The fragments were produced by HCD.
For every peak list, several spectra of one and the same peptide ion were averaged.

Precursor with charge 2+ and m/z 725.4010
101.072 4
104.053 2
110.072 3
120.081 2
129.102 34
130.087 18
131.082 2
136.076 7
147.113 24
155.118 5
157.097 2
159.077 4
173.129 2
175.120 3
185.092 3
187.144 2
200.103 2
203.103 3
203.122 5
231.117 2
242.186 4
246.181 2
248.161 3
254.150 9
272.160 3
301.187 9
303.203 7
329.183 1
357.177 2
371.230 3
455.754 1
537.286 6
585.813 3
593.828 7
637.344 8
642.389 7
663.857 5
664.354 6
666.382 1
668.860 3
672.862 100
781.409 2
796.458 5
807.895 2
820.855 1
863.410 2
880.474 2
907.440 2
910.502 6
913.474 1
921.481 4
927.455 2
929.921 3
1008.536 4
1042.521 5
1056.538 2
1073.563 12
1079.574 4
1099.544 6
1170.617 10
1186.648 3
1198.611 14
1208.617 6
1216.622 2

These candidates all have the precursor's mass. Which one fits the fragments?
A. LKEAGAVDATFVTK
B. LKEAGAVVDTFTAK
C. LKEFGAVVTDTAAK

Answer: A
Matched fragment ions of the b and y series: 11 for A, 9 for B and 6 for C.

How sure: confident, 99%
Assigned peaks: 147.113: y1, 248.161: y2, 666.382: y6, 781.409: y7, 880.474: y8, 1008.536: y10, 1079.574: y11, 1208.617: y12, 668.860: y13^2, 242.186: b2, 371.230: b3, 129.102: y1-H2O, 130.087: y1-NH3, 120.081: imm F